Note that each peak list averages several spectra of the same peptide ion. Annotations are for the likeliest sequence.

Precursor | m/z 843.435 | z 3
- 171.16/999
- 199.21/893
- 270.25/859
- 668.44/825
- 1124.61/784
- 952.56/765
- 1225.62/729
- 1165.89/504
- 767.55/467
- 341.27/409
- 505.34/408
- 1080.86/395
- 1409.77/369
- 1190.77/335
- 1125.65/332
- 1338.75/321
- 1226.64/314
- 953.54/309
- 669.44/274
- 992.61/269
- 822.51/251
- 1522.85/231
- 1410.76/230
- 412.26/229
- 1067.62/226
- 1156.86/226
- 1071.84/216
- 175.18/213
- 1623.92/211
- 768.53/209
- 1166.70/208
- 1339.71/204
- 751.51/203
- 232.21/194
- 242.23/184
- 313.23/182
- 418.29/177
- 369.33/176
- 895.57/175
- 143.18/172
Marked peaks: 175.18 is y1 +R | 232.21 is y2 +G | 418.29 is y3 +W | 505.34 is y4 +S | 668.44 is y5 +Y | 767.55 is y6 +V | 895.57 is y7 +Q | 952.56 is y8 +G | 1067.62 is y9 +D | 1124.61 is y10 +G | 1225.62 is y11 +T | 1338.75 is y12 +L | 1409.77 is y13 +A | 1522.85 is y14 +L | 1623.92 is y15 +T | 1080.86 is y21++ | 1165.89 is y23++ +AV | 199.21 is b2 +VV | 270.25 is b3 +A | 369.33 is b4 +V | 1190.77 is b13 | 1071.84 is y21-H2O++ | 1156.86 is y23-H2O++ | 751.51 is b9-NH3 | 171.16 is a2 | 242.23 is a3 | 669.44 is y5 isotope | 953.54 is y8 isotope | 1125.65 is y10 isotope | 1226.64 is y11 isotope | 1339.71 is y12 isotope | 1410.76 is y13 isotope
Interpretation: VVAVAAGEAHTLALTGDGQVYSWGR
Conf.: 0.99
Mods: none; Molecular formula: C112H174N32O35; Intensity explained: 87%; Residues the ladder does not order: A5-H10

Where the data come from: The sample comes from Zea mays. Fragmentation was carried out by HCD. The fragment scans are low resolution (about ±0.5 m/z).